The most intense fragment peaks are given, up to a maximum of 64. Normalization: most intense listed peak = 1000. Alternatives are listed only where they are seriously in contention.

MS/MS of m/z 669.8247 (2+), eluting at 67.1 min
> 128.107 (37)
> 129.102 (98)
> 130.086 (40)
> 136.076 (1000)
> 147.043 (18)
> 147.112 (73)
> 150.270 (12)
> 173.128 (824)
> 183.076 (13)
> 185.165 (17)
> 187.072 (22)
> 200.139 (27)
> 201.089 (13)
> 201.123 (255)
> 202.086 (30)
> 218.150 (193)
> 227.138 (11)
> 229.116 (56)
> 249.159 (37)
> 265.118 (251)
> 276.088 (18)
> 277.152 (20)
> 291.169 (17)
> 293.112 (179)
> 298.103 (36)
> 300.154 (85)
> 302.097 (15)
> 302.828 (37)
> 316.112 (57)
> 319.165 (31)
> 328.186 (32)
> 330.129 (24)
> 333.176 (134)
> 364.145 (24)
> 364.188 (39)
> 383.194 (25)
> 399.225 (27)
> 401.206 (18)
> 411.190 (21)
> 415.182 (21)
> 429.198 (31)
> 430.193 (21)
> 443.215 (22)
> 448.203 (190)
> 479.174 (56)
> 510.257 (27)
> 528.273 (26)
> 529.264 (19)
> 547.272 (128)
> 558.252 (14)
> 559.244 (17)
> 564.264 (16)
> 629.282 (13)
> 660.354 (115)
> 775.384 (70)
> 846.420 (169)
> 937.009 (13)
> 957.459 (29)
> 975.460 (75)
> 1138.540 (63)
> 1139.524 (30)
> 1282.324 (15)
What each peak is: 129.102 = y1-18, 130.086 = y1-17, 136.076 = Imm-Y, 147.112 = y1, 173.128 = a2, 183.076 = internal EA-18, 187.072 = internal AD, 200.139 = y2-18, 201.089 = internal EA, 201.123 = b2, 218.150 = y2, 229.116 = internal DL, 249.159 = internal LY-28, 265.118 = internal YE-28, 277.152 = internal LY, 293.112 = internal YE, 298.103 = internal EAD-18, 300.154 = internal ADL, 302.097 = internal DDA, 316.112 = internal EAD, 328.186 = internal DLV, 330.129 = internal VDD, 333.176 = y3, 364.188 = b3, 399.225 = internal ADLV, 429.198 = internal EADL, 430.193 = y4-18, 443.215 = internal DLVD, 448.203 = y4, 479.174 = internal YEAD, 529.264 = y5-18, 547.272 = y5, 564.264 = b5, 660.354 = y6, 775.384 = y7, 846.420 = y8, 957.459 = y9-18, 975.460 = y9
Peptide candidates:
* SLYEADLVDDAK, probability 99%
Modified residues: none | Monoisotopic mass: 1337.6351 Da | Mass error: -0.2 ppm | Organism: Proteus mirabilis | Stretches of unproven order: S1-L2

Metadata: Species in the dataset: Candida albicans and Proteus mirabilis HI4320. Conditions of this sample: strain: HI4320; medium: KBM cell culture medium; treatment: none (unconditioned medium); time: 5 h. Enzymatic digestion was performed using trypsin. The instrument in this experiment was Q Exactive HF.